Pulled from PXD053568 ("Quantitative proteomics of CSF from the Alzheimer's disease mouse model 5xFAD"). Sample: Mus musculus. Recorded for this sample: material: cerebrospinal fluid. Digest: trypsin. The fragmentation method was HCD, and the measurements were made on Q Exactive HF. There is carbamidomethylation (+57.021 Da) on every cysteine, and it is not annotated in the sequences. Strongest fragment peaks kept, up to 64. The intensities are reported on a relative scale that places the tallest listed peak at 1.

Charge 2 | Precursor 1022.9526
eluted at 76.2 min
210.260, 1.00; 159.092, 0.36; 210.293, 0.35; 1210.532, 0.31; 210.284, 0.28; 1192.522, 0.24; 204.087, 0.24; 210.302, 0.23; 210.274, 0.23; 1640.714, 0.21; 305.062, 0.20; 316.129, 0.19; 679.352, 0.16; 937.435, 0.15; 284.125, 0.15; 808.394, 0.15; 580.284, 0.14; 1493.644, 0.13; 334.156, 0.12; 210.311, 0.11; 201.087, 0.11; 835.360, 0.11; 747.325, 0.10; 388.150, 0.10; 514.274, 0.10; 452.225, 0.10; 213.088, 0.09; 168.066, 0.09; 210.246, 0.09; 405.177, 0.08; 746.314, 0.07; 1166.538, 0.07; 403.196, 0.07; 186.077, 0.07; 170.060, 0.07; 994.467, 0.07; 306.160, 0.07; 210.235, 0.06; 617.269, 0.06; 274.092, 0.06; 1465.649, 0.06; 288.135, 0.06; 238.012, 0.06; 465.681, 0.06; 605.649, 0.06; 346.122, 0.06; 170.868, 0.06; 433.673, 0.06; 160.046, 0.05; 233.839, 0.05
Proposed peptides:
1. SQHVQVEEGSEPDAFWEA | secure, 99%
Modifications: none
Elemental formula: C89H125N23O33
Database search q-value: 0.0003
Residues whose order the peaks leave open: S1-V4, S10-E11, P12-A14, W16-A18
Peak annotations: imm(W) 159.092; y2-18 201.087; internal PDA 284.125; y3 405.177; b4 452.225; b5 580.284; internal PDAFW 617.269; b6 679.352; internal PDAFWE 746.314; b14^2 747.325; b7 808.394; y7 835.360; b8 937.435; b9 994.467; b11-18 1192.522; b11 1210.532; a14 1465.649; b14 1493.644; b15 1640.714